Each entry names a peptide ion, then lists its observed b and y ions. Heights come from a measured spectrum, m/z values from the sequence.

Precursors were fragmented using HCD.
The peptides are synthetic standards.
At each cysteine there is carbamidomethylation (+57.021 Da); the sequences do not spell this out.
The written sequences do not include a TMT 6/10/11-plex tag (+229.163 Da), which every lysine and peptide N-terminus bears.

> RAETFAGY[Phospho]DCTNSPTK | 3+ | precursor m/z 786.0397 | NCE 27
    287.6917,200 y3(2+)
    293.6791,40 b3(2+)
    331.2077,90 y4(2+)
    344.2030,50 b4(2+)
    376.2757,100 y1
    386.2713,40 b1
    417.7372,100 b5(2+)
    453.2558,170 b6(2+)
    457.3084,20 b2
    477.3234,100 y2
    481.7665,50 b7(2+)
    518.7684,20 y7(2+)
    574.3762,1000 y3
    576.2819,10 y8(2+)
    586.3510,40 b3
    603.2813,100 b8(2+)
    660.7948,540 b9(2+)
    661.4082,370 y4
    740.8101,200 b10(2+)
    761.8260,30 y11(2+)
    775.4511,240 y5
    791.3339,150 b11(2+)
    835.3602,20 y12(2+)
    848.3554,370 b12(2+)
    876.4988,120 y6
    885.8840,20 y13(2+)
    891.8714,460 b13(2+)
    905.5042,50 b6
    1036.5294,130 y7
    1151.5564,30 y8
    1205.5553,20 b8
    1320.5823,30 b9
    1451.6075,20 y10
    1522.6447,20 y11

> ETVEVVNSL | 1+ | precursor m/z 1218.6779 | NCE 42
    359.2128,630 b1
    460.2605,810 b2
    559.3289,480 b3
    688.3715,1000 b4
    787.4399,140 b5
    886.5083,20 b6

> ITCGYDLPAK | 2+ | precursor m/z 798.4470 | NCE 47
    343.2543,1000 b1
    376.2757,880 y1
    444.3019,400 b2
    447.3128,250 y2
    544.3656,950 y3
    604.3326,250 b3
    657.4497,190 y4
    661.3541,340 b4
    772.4766,30 y5
    824.4174,120 b5
    939.4443,780 b6
    1052.5284,30 b7

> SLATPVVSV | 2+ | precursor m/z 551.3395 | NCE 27
    118.0863,50 y1
    205.1183,780 y2
    304.1867,130 y3
    500.3079,80 y5
    501.3234,90 b3
    601.3555,30 y6
    602.3711,550 b4
    798.4922,1000 b6
    897.5607,460 b7

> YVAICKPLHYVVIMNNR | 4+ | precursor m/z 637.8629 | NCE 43
    175.1190,270 y1
    289.1619,40 y2
    393.2336,130 b1
    403.2048,70 y3
    492.3019,230 b2
    514.3073,100 b9(3+)
    534.2453,120 y4
    563.3391,400 b3
    597.3595,1000 b6(2+)
    601.6846,40 b11(3+)
    645.8859,70 b7(2+)
    647.3293,310 y5
    676.4232,140 b4
    702.4279,590 b8(2+)
    746.3978,370 y6
    770.9573,110 b9(2+)
    836.4538,40 b5
    845.4662,340 y7
    1008.5295,190 y8

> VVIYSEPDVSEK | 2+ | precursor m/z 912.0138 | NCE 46
    329.2386,1000 b1
    376.2757,170 y1
    428.3070,700 b2
    505.3183,50 y2
    541.3911,240 b3
    592.3503,100 y3
    691.4188,60 y4
    704.4544,60 b4
    791.4865,30 b5
    806.4457,10 y5
    903.4985,50 y6

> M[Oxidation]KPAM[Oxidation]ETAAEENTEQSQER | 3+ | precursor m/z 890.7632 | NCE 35
    175.1190,689 y1
    304.1616,111 y2
    367.7354,178 b2(2+)
    377.2056,89 b1
    432.2201,156 y3
    451.7803,156 b4(2+)
    519.2521,311 y4
    589.8193,89 b6(2+)
    640.3431,178 b7(2+)
    647.3107,422 y5
    675.8617,156 b8(2+)
    711.3802,156 b9(2+)
    734.4635,89 b2
    775.9016,89 b10(2+)
    840.4229,89 b11(2+)
    877.4010,489 y7
    991.4439,844 y8
    1012.4894,89 b14(2+)
    1120.4866,889 y9
    1147.5420,89 y18(2+)
    1249.5292,933 y10
    1320.5663,1000 y11
    1391.6034,733 y12
    1492.6510,489 y13
    1621.6936,222 y14

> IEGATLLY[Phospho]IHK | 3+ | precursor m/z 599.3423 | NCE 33
    257.1710,490 y2(2+)
    313.7130,170 y3(2+)
    343.2543,90 b1
    376.2757,840 y1
    435.2278,320 y4(2+)
    472.2969,80 b2
    491.7699,250 y5(2+)
    513.3347,1000 y2
    529.3184,40 b3
    548.3119,120 y6(2+)
    626.4187,300 y3
    662.8650,40 y9(2+)
    701.4031,450 b5
    710.8756,110 b10(2+)
    814.4872,560 b6
    869.4484,260 y4
    927.5712,270 b7
    982.5324,80 y5
    1170.6010,230 b8
    1283.6849,90 b9

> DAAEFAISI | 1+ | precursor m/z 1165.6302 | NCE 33
    345.1971,160 b1
    416.2343,180 b2
    487.2714,250 b3
    616.3140,660 b4
    763.3824,660 b5
    834.4195,1000 b6
    947.5035,360 b7
    1034.5356,100 b8

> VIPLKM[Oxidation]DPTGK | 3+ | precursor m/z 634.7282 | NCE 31
    329.2386,147 b1
    433.2972,29 y2
    442.3227,177 b2
    505.3623,59 b5(2+)
    631.3976,1000 y4
    636.3935,853 b7(2+)
    730.9310,177 y9(2+)
    746.4246,29 y5
    787.4730,88 y10(2+)

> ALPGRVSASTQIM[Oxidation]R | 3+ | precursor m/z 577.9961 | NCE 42
    175.1190,600 y1
    301.2073,540 b1
    362.7370,290 b5(2+)
    412.2712,20 b6(2+)
    414.2914,1000 b2
    435.2384,10 y3
    455.7872,60 b7(2+)
    491.3058,90 b8(2+)
    511.3441,20 b3
    534.8218,170 b9(2+)
    568.3656,160 b4
    585.3456,210 b10(2+)
    649.3749,560 b11(2+)
    705.9169,90 b12(2+)
    751.3767,20 y6
    909.4459,10 y8
    1169.6840,20 b10
    1297.7426,20 b11

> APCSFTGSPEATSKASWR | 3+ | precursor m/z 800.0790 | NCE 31
    175.1190,130 y1
    301.2073,570 b1
    361.1983,20 y2
    448.2303,30 y3
    482.2823,20 y6(2+)
    519.2674,40 y4
    532.8062,20 y7(2+)
    558.2907,30 b3
    568.3247,190 y8(2+)
    645.3228,70 b4
    681.3724,210 y10(2+)
    724.8884,50 y11(2+)
    753.3991,90 y12(2+)
    792.3912,80 b5
    803.9230,60 y13(2+)
    876.5253,20 y5
    877.4572,50 y14(2+)
    893.4388,50 b6
    920.9732,80 y15(2+)
    940.4849,50 b14(2+)
    950.4603,70 b7
    963.5573,40 y6
    976.0034,50 b15(2+)
    1000.9885,60 y16(2+)
    1019.5194,60 b16(2+)
    1037.4923,160 b8
    1049.5149,1000 y17(2+)
    1064.6050,50 y7
    1112.5591,100 b17(2+)
    1135.6421,60 y8
    1263.5876,50 b10
    1361.7374,130 y10
    1448.7695,20 y11
    1505.7910,40 y12
    1606.8386,20 y13

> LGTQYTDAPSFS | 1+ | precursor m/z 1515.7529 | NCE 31
    343.2543,70 b1
    400.2757,40 b2
    437.2031,30 y4
    501.3234,50 b3
    508.2402,20 y5
    629.3820,130 b4
    792.4453,150 b5
    893.4930,90 b6
    1008.5200,1000 b7
    1079.5570,400 b8
    1263.6418,30 b10
    1410.7102,50 b11

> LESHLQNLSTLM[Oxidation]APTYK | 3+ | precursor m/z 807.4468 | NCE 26
    348.6975,20 b4(2+)
    369.2234,140 y4(2+)
    376.2757,110 y1
    404.7419,40 y5(2+)
    405.2396,30 b5(2+)
    469.2689,110 b6(2+)
    472.2969,10 b2
    478.2596,30 y6(2+)
    526.2903,270 b7(2+)
    534.8017,10 y7(2+)
    539.3391,60 y2
    582.8323,440 b8(2+)
    626.3484,150 b9(2+)
    640.3867,40 y3
    676.8722,120 b10(2+)
    696.3878,50 b4
    733.4142,170 b11(2+)
    737.4395,1000 y4
    806.4343,20 y12(2+)
    806.9319,550 b12(2+)
    808.4766,900 y5
    809.4719,210 b5
    842.4505,450 b13(2+)
    937.5305,40 b6
    941.5007,10 b15(2+)
    955.5120,230 y6
    1051.5734,20 b7
    1068.5961,50 y7
    1164.6575,40 b8
    1169.6438,60 y8
    1251.6895,20 b9
    1256.6758,50 y9
    1352.7372,10 b10
    1683.8937,10 b13